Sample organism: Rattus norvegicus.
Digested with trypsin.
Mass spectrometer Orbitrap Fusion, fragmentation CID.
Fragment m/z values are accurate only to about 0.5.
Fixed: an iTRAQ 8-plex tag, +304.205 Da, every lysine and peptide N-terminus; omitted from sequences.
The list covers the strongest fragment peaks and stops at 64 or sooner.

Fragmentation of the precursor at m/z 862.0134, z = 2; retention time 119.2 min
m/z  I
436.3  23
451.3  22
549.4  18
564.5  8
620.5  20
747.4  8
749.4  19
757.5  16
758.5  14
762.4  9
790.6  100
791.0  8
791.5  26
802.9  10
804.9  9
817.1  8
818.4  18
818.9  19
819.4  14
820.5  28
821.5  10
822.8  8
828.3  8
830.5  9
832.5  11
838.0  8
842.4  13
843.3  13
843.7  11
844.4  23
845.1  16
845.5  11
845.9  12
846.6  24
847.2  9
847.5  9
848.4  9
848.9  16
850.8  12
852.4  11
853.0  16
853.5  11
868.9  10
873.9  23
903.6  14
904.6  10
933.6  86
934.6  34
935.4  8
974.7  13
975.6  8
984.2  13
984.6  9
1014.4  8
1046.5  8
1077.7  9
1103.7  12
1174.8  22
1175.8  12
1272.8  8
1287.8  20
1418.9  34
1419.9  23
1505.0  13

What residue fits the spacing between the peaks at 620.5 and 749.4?
Gap 128.9: glutamate (E), residue mass 129.0.

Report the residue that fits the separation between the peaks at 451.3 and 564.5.
A residue mass of 113.1, that of leucine or isoleucine (L/I), matches the observed gap of 113.2.

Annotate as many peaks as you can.
451.3 is y1 +K, 564.5 is y2 +L, 790.6 is y4 +PE, 903.6 is y5 +I, 974.7 is y6 +A, 1103.7 is y7 +E, 1174.8 is y8 +A, 1287.8 is y9 +I, 436.3 is b1 +M, 549.4 is b2 +I, 620.5 is b3 +A, 749.4 is b4 +E, 820.5 is b5 +A, 933.6 is b6 +I, 1272.8 is b9 +PEL, 853.0 is precursor-H2O^2, 821.5 is b5 iso1, 904.6 is y5 iso1, 934.6 is b6 iso1, 975.6 is y6 iso1, 1175.8 is y8 iso1

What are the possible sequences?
{"MIAEAIPELK": "99%"}

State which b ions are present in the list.
b1, b2, b3, b4, b5, b6 and b9.

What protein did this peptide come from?
Malate dehydrogenase, mitochondrial (Mdh2, P04636), residues 315 to 324; it is shared, with other genes numbering 1.

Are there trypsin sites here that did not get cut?
None were missed.